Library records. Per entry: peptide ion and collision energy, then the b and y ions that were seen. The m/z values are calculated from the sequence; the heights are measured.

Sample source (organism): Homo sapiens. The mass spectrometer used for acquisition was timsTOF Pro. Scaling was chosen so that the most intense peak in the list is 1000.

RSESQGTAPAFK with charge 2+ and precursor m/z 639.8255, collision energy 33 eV
294.18: 1000 [y2]
462.27: 563 [y4]
588.27: 533 [b5]
817.38: 521 [b8]
985.47: 473 [b10]
1132.54: 461 [b11]
914.43: 315 [b9]
533.31: 73 [y5]

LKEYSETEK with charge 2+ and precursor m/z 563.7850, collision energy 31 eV
885.38: 1000 [y7]
242.19: 692 [b2]
534.29: 502 [b4]
371.23: 477 [b3]
756.34: 333 [y6]
621.32: 179 [b5]
593.28: 169 [y5]

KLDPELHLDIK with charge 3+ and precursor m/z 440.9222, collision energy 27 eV
738.45: 1000 [y6]
531.28: 962 [b9++]
625.37: 865 [y5]
488.31: 782 [y4]
454.27: 609 [b4]
357.21: 586 [b3]
1061.56: 496 [b9]
260.20: 489 [y2]
964.55: 489 [y8]
833.45: 368 [b7]
583.31: 83 [b5]

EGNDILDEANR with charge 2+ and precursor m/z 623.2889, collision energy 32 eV
489.24: 1000 [y4]
1116.53: 892 [y10]
416.14: 882 [b4]
360.20: 774 [y3]
945.46: 726 [y8]
1059.51: 696 [y9]
604.27: 667 [y5]
830.44: 549 [y7]
717.35: 392 [y6]

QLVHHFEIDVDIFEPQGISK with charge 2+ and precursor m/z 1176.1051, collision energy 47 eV
629.36: 1000 [y6]
404.25: 865 [y4]
532.31: 865 [y5]
615.34: 703 [b5]
1004.53: 703 [b8]
1018.56: 667 [y9]
758.40: 441 [y7]
478.28: 406 [b4]
905.47: 396 [y8]
1347.68: 378 [y12]
1333.65: 342 [b11]
762.40: 270 [b6]
1232.65: 180 [y11]

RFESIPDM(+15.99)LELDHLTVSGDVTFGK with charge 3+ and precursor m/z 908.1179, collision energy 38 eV
1086.52: 1000 [b19++]
452.25: 797 [y4]
909.47: 797 [y9]
800.38: 687 [b13++]
1123.60: 601 [y11]
856.92: 589 [b14++]
630.83: 583 [y12++]
351.20: 528 [y3]
551.32: 521 [y5]
992.45: 472 [b8]
845.42: 405 [b7]
1186.58: 399 [b21++]
633.34: 356 [b5]
1260.66: 319 [y12]
810.40: 233 [y8]
1010.52: 172 [y10]
1283.62: 55 [y23++]